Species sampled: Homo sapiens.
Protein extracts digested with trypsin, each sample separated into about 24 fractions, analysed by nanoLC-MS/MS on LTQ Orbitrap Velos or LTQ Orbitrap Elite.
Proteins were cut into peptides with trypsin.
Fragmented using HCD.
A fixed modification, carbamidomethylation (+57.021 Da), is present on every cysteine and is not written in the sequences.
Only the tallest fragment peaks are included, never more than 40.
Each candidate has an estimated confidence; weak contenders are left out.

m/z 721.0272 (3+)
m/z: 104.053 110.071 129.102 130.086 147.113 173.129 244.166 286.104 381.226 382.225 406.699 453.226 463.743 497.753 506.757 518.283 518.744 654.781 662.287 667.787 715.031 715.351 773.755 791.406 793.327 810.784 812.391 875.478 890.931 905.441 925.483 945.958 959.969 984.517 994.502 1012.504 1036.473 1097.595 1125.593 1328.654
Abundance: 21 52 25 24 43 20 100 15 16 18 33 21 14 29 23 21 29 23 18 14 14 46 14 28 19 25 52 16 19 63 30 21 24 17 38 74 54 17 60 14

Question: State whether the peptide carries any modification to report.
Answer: Yes, it carries acetylation on the N-terminus.

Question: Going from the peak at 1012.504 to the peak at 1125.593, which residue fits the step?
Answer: That is a gap of 113.089, so it matches leucine or isoleucine (L/I) (residue mass 113.084).

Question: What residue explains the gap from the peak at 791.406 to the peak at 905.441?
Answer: The residue mass of asparagine (N) is 114.043, which matches the gap of 114.035.

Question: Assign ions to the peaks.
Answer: [(104.053, "imm(M)"), (110.071, "imm(H)"), (129.102, "y1-H2O"), (130.086, "y1-NH3"), (147.113, "y1"), (244.166, "y2"), (286.104, "b2"), (381.226, "y3"), (406.699, "b6(2+)"), (453.226, "y7(2+)"), (497.753, "b8-H2O(2+)"), (506.757, "b8(2+)"), (518.283, "y4"), (518.744, "y8(2+)"), (715.031, "precursor-H2O(3+)"), (715.351, "precursor-NH3(3+)"), (791.406, "y6"), (812.391, "b6"), (890.931, "b14(2+)"), (905.441, "y7"), (925.483, "b7"), (984.517, "a8"), (994.502, "b8-H2O"), (1012.504, "b8"), (1036.473, "y8"), (1097.595, "a9"), (1125.593, "b9")]

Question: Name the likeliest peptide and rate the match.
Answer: (ac)-ENIRQEISIMNCLHHPK
ID confidence: very high
Other candidates: n/a

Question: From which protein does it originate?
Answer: Myosin light chain kinase, smooth muscle (MYLK, Q15746), residues 1504 to 1520.